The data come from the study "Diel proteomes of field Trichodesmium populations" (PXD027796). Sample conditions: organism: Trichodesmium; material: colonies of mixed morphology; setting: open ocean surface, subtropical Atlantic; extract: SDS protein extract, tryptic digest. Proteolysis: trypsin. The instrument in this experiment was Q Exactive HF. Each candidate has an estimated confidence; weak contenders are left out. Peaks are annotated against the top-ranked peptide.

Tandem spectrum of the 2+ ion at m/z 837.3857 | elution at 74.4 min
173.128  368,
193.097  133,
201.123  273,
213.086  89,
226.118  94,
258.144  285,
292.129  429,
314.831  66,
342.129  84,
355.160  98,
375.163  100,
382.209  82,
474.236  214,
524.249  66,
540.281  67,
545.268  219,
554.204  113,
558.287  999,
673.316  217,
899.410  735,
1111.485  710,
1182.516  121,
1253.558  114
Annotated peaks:
558.287,y5
673.316,y6 +D
899.410,y8 +PE
1111.485,y10 +PD
1182.516,y11 +A
1253.558,y12 +A
201.123,b2 +TV
258.144,b3 +G
540.281,y5-H2O
474.236,b5-H2O
545.268,b6-H2O
173.128,a2
213.086,internal PD
226.118,internal PQ
292.129,internal GYA
342.129,internal DPE
355.160,internal PQE
554.204,internal PDPED
Rank 1: TVGYAAPDPEDPQEGK - almost certain, 99%
PTMs: none
Formula: C72H108N18O28
Monoisotopic mass: 1672.7580 Da
Mass error: -0.7 ppm
Backbone bonds with an ion: 8 of 15
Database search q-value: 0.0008
Termini: one end was not made by the enzyme
Order taken from the database: T1-V2, P7-D8, P9-E10, P12-K16